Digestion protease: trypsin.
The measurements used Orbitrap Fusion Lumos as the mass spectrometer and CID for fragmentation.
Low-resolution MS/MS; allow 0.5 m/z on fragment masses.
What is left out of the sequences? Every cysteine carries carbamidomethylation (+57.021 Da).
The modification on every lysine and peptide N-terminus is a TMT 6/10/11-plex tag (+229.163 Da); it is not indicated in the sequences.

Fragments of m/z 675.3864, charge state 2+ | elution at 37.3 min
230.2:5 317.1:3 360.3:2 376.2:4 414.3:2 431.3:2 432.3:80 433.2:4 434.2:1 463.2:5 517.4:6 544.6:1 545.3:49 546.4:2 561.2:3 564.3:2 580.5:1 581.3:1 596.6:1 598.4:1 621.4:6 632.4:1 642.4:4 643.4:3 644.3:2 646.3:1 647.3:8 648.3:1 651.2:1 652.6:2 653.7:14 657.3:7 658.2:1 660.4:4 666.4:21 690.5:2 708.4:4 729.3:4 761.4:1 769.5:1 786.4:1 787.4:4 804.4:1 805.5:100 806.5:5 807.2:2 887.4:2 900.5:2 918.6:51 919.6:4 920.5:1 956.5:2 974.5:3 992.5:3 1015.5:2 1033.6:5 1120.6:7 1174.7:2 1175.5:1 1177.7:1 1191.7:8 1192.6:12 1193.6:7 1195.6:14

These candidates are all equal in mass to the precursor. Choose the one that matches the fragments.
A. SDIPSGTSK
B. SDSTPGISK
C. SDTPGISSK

The answer is A. Ion types: b and y; matched: 17 for A, 9 for B and 10 for C.

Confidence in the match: secure
Fragment assignments: 805.5 is y6, 432.3 is b2, 918.6 is y7, 545.3 is b3, 666.4 is parent-H2O(2+), 621.4 is y4, 806.5 is y6+i, 1033.6 is y8, 463.2 is y2, 787.4 is y6-H2O, 708.4 is y5, 433.2 is b2+i, 376.2 is y1, 729.3 is b5, 642.4 is b4, 919.6 is y7+i, 974.5 is b8, 317.1 is b1, 414.3 is b2-H2O, 900.5 is y7-H2O, 564.3 is y3, 887.4 is b7, 1015.5 is y8-H2O, 786.4 is b6